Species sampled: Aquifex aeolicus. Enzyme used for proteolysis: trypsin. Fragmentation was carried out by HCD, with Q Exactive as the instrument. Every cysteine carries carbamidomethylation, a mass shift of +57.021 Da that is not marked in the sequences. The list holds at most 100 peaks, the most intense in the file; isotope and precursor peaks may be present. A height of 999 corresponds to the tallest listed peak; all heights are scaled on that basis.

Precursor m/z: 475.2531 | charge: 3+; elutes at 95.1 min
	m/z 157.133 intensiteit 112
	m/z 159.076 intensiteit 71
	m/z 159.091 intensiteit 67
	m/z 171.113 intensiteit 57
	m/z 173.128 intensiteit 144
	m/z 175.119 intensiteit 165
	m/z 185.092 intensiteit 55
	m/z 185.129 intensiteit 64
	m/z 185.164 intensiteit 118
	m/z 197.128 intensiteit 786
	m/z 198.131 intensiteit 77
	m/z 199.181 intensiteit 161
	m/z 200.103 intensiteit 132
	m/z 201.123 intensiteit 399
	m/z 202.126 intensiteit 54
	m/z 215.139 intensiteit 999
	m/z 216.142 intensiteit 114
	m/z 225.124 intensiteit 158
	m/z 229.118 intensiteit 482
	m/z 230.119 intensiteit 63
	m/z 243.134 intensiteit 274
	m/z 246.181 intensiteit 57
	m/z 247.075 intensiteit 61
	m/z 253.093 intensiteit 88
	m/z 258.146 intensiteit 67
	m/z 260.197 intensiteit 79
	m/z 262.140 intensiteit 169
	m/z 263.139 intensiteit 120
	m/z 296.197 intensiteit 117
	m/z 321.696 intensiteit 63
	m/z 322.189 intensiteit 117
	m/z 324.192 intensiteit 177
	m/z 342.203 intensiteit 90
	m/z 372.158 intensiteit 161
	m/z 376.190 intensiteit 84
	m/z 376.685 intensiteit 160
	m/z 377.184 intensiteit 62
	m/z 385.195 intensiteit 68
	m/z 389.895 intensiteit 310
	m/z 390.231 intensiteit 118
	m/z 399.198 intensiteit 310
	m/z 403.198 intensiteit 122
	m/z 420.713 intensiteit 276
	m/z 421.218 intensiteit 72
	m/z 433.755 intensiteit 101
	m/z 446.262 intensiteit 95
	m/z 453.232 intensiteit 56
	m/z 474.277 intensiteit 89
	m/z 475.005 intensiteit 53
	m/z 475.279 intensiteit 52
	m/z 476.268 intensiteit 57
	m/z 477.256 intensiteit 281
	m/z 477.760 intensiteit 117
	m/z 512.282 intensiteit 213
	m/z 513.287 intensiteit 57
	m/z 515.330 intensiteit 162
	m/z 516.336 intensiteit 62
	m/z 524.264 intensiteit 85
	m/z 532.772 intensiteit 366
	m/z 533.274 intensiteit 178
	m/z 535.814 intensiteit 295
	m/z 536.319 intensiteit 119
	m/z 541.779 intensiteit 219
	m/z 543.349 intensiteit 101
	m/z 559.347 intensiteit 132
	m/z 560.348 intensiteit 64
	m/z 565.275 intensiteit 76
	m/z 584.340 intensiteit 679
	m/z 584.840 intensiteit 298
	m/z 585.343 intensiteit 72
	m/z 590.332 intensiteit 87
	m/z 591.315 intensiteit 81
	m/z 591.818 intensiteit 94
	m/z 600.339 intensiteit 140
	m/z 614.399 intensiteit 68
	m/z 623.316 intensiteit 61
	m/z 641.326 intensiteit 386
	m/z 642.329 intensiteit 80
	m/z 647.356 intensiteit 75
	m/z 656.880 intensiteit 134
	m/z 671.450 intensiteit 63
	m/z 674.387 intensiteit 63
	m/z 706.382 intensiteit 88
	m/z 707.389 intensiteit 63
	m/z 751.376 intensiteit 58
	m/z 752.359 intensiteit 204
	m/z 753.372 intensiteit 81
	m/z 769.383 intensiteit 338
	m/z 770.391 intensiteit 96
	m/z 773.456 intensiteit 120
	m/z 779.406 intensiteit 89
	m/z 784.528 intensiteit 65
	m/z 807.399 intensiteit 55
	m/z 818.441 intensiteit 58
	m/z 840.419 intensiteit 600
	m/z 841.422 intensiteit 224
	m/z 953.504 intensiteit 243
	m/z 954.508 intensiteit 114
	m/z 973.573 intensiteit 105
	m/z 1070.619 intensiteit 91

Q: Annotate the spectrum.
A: 262.14 -> y2, 399.20 -> y3, 200.10 -> y3^2+, 512.28 -> y4, 641.33 -> y5, 769.38 -> y6, 385.20 -> y6^2+, 840.42 -> y7, 420.71 -> y7^2+, 953.50 -> y8, 477.26 -> y8^2+, 541.78 -> y9^2+, 591.32 -> y10^2+, 243.13 -> b2, 342.20 -> b3, 623.32 -> y5-H2O, 751.38 -> y6-H2O, 752.36 -> y6-NH3, 376.19 -> y6-H2O^2+, 376.69 -> y6-NH3^2+, 532.77 -> y9-H2O^2+, 225.12 -> b2-H2O, 324.19 -> b3-H2O, 453.23 -> b4-H2O, 215.14 -> a2, 157.13 -> internal LA-CO, 185.13 -> internal LA, 201.12 -> internal VE-CO, 229.12 -> internal VE, 253.09 -> internal HD, 202.13 -> internal VE-CO M+1, 216.14 -> a2 M+1, 230.12 -> internal VE M+1, 377.18 -> y6-NH3^2+ M+1, 421.22 -> y7^2+ M+1, 477.76 -> y8^2+ M+1, 513.29 -> y4 M+1, 533.27 -> y9-H2O^2+ M+1, 591.82 -> y10^2+ M+1, 642.33 -> y5 M+1, 770.39 -> y6 M+1, 841.42 -> y7 M+1, 954.51 -> y8 M+1

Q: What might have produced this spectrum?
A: {"ELVELAQELHDK": 0.99}

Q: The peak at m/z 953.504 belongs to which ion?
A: m/z 953.504 is y8: the last 8 residues (LAQELHDK), charge 1+.